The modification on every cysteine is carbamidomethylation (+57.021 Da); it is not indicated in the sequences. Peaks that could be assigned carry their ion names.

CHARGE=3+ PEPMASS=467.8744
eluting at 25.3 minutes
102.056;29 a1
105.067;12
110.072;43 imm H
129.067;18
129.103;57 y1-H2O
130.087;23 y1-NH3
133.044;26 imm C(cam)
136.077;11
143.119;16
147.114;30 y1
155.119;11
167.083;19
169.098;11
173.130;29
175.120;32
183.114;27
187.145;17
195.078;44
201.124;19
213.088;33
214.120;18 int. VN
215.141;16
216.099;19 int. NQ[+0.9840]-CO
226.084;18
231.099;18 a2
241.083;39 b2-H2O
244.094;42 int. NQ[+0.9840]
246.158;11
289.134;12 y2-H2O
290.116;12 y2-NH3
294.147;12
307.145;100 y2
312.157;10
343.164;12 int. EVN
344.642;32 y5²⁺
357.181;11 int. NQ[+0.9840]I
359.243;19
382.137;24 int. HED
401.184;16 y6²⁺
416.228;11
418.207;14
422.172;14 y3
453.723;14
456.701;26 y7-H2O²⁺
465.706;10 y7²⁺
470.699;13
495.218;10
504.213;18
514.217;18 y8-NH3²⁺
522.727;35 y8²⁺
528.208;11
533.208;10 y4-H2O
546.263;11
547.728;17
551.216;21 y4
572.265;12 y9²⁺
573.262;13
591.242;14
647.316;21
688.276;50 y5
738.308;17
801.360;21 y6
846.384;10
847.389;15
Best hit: EEVNQ[+0.9840]IHEDCK (fair); or EEVN[+0.9840]QIHEDCK (speculative)
Localization is not certain.
Source protein: Alanine--glyoxylate aminotransferase 2, mitochondrial (AGXT2, Q9BYV1) | Protein positions: 455-465 | Observed mass: 1400.601 Da

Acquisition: The origin of the sample is Homo sapiens. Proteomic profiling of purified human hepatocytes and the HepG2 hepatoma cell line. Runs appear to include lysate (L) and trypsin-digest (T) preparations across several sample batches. Recorded for this sample: method: Q Exactive, LC-MS/MS. Enzyme used for proteolysis: trypsin. Dissociation method: HCD.